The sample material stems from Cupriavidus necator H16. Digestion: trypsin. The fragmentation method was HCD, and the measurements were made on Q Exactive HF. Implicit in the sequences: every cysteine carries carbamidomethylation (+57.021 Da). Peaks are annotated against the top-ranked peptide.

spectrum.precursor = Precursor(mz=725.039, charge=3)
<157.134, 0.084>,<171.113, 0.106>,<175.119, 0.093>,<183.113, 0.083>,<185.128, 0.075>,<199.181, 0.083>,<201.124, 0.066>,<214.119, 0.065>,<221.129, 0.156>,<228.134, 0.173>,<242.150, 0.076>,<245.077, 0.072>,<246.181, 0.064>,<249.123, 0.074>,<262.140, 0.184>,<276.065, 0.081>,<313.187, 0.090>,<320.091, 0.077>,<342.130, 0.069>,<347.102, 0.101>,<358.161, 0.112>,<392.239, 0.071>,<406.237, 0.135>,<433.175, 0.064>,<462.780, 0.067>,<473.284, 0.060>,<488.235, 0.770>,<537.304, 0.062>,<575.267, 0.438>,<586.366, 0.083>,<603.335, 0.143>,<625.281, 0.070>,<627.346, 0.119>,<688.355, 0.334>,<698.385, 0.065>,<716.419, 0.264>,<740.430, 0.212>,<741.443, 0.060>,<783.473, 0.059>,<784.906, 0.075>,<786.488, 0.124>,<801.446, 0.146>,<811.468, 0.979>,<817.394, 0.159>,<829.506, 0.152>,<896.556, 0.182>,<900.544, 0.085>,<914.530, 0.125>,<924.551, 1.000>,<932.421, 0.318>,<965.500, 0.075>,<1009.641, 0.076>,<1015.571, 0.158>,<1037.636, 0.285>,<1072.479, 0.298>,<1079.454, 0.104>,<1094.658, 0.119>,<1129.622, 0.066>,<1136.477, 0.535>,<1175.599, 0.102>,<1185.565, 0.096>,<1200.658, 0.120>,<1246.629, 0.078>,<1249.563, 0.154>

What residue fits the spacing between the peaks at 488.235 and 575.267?
Gap of 87.032 observed, consistent with residue mass 87.032 for serine (S).

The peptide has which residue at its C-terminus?
K, lysine.

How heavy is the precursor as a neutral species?
A neutral mass of 2172.095 Da follows from (m/z − 1.00728) × 3.

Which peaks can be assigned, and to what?
* 262.14 = y2
* 488.24 = y4
* 575.27 = y5
* 688.36 = y6
* 817.39 = y7
* 932.42 = y8
* 1079.45 = y9
* 1136.48 = y10
* 1249.56 = y11
* 625.28 = y11²⁺
* 627.35 = b5
* 740.43 = b6
* 811.47 = b7
* 406.24 = b7²⁺
* 924.55 = b8
* 462.78 = b8²⁺
* 1037.64 = b9
* 1094.66 = b10
* 1072.48 = y10-CH4SO
* 1185.57 = y11-CH4SO
* 249.12 = b4-NH3²⁺
* 783.47 = a7
* 896.56 = a8
* 1009.64 = a9
* 157.13 = int IA-CO
* 171.11 = int LG
* 183.11 = int LS-H2O
* 185.13 = int IA
* 201.12 = int LS
* 245.08 = int DE
* 320.09 = int GM[Oxidation]D
* 342.13 = int PED
* 358.16 = int DEL
* 433.18 = int LGM[Oxidation]D

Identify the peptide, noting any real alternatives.
ELRDIIAILGM[Oxidation]DELSPEDK
Assignment confidence: 0.98

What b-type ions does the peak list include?
b5, b6, b7, b8, b9 and b10.

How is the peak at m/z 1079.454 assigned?
m/z 1079.454 is due to y9, that is, the last 9 residues (MDELSPEDK), charge 1+.

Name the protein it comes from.
ATP synthase subunit beta (atpD, Q0K5M7), residues 376 to 394.

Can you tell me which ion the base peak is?
You are looking at b8 at m/z 924.551, which corresponds to the first 8 residues (ELRDIIAI), charge 1+.